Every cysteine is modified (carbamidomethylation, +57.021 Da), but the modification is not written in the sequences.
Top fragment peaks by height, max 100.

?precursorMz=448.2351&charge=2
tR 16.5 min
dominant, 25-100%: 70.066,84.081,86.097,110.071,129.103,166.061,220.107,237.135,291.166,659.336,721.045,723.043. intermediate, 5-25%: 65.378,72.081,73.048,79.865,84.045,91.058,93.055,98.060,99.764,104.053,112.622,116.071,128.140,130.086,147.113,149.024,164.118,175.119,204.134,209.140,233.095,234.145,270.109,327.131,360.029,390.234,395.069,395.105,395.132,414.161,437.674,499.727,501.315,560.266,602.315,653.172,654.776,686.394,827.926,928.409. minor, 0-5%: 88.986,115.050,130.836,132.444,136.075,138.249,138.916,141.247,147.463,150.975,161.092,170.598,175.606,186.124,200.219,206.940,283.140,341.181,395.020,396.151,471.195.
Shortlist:
* VHGPDVSGK (very strong, 99%)
Molecular formula: C38H62N12O13
Calculated mass: 894.4559 Da
Precursor error: -0.3 ppm
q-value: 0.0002
Protein's organism: Schistosoma mansoni
Identified fragments: y1 +K at 147.113, y2 +G at 204.134, y3 +S at 291.166, y4 +V at 390.234, y6 +PD at 602.315, y7 +G at 659.336, b2 +VH at 237.135, y1-18 at 129.103, y1-17 at 130.086, y2-18 at 186.124, a2 at 209.140, int. GPD at 270.109, immonium P at 70.066, immonium V at 72.081, immonium K-17 at 84.081, immonium H at 110.071

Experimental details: Sample organism: Schistosoma mansoni. Sample details: material: esophageal fragment; time: adult, 45 days after mouse infection. The digest was prepared with trypsin.